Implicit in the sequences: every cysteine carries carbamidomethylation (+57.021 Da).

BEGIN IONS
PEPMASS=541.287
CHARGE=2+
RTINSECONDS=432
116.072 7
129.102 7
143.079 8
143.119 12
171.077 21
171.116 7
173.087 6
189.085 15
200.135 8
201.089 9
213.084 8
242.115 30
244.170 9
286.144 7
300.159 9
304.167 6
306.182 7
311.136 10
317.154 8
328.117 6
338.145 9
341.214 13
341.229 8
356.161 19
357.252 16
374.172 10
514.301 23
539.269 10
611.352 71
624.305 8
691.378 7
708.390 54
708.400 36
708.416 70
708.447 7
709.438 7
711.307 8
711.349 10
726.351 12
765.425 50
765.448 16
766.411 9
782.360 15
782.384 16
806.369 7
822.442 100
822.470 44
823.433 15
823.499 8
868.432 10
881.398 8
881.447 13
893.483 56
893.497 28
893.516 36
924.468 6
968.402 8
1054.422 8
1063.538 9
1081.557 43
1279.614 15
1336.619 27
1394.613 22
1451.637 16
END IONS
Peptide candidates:
- STAGGPPPIER | firm, 99%
Modified residues: none
Chemical formula: C46H76N14O16
Backbone bonds with an ion: 7 of 10
From protein: Acetyl-CoA hydrolase (A0A0K0EMU7)
Protein positions: 39-49
Organism: Strongyloides stercoralis
Measured neutral mass: 1080.559 Da
Order not shown by the fragments: S1-T2, P8-I9, E10-R11
Assignments:
822.442,y8
611.352,y5
893.483,y9
765.425,y7
1081.557,precursor
708.400,y6
242.115,b3-H2O
514.301,y4
171.077,b2-H2O
356.161,b5-H2O
189.085,b2
374.172,b5
306.182,y5^2+
691.378,y6-NH3
304.167,y2

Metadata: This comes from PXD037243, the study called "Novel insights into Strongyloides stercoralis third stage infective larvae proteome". Source organism: Strongyloides stercoralis. Experimental condition: material: infective third-stage larvae (iL3); time: 3 days agar plate culture; extract: RapiGest SF in TEAB lysate, tryptic digest. Enzymatic digestion was performed using trypsin. For these measurements the instrument was TripleTOF 5600.